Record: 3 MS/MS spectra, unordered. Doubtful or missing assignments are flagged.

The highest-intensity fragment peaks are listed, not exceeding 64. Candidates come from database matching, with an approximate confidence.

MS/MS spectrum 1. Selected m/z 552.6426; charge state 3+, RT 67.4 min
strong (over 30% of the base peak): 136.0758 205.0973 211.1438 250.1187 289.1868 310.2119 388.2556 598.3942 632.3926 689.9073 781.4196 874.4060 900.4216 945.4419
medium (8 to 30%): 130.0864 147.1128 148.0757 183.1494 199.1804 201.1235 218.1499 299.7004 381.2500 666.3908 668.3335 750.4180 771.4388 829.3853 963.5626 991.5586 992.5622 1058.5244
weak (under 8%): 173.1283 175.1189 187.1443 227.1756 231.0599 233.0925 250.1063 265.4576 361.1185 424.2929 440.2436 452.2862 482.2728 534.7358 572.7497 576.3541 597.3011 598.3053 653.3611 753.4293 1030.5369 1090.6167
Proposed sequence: (cam)-GYDLRPDAIPIVAAK, 80%
Marked peaks: {"y1-NH3": 130.0864, "Y immonium": 136.0758, "y1": 147.1128, "IP-CO internal": 183.1494, "y2-NH3": 201.1235, "IP internal": 211.1438, "y2": 218.1499, "a2": 250.1187, "y3": 289.1868, "y6 2+": 299.7004, "PIV internal": 310.2119, "PIVA internal": 381.2500, "y4": 388.2556, "PIVAA internal": 452.2862, "DLRP internal": 482.2728, "y6": 598.3942, "y12 2+": 632.3926, "y13 2+": 689.9073, "y14 2+": 771.4388, "b7": 874.4060, "b8": 945.4419, "a9": 1030.5369, "b9": 1058.5244}

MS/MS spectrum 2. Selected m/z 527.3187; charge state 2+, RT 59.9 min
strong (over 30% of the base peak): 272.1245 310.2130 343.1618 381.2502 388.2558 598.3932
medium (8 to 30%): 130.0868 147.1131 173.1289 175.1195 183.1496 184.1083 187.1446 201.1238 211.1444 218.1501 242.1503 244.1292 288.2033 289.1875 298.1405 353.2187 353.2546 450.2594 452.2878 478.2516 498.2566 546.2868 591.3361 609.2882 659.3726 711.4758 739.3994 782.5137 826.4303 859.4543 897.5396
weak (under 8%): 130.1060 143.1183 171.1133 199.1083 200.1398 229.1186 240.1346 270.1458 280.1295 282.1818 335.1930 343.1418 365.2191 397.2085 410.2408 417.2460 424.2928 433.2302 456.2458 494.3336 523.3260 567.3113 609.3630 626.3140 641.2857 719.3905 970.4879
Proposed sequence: (cam)-VDAIPIVAAK, 90%
Marked peaks: {"y1-NH3": 130.0868, "VA-CO internal": 143.1183, "y1": 147.1131, "VA internal": 171.1133, "IP-CO internal": 183.1496, "y2-H2O": 200.1398, "y2-NH3": 201.1238, "IP internal": 211.1444, "y2": 218.1501, "VAA internal": 242.1503, "a2": 244.1292, "b2": 272.1245, "AIP internal": 282.1818, "y3": 289.1875, "PIV internal": 310.2130, "b3": 343.1618, "PIVA internal": 381.2502, "y4": 388.2558, "DAIP internal": 397.2085, "PIVAA internal": 452.2878, "b4": 456.2458, "y6": 598.3932, "y7": 711.4758, "y8": 782.5137, "y9": 897.5396}

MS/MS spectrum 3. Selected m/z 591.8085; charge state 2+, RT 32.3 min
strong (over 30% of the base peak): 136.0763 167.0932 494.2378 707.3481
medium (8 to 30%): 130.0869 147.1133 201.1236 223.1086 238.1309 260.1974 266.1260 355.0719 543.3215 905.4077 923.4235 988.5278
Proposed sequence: (cam)-HADLVNSELK, 60% or H(cam)ADLVNSELK, 30%
Marked peaks (best match): {"y1-NH3": 130.0869, "y1": 147.1133, "a1": 167.0932, "a2": 238.1309, "y2": 260.1974, "b2": 266.1260, "b4": 494.2378, "b6": 707.3481, "b8-H2O": 905.4077, "b8": 923.4235, "y9": 988.5278}

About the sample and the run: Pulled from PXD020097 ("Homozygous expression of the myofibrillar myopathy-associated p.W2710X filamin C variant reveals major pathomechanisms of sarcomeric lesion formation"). Organism(s): Mus musculus. Laser microdissection of type I and II soleus fiber sarcoplasm; formic acid lysis, reduction/alkylation, tryptic digestion; ~200 ng peptides on UltiMate 3000 nano LC coupled to Q Exactive, label-free DDA; Mascot search, spectral counting. The protein sample was treated with trypsin for digestion. MS instrument: Q Exactive.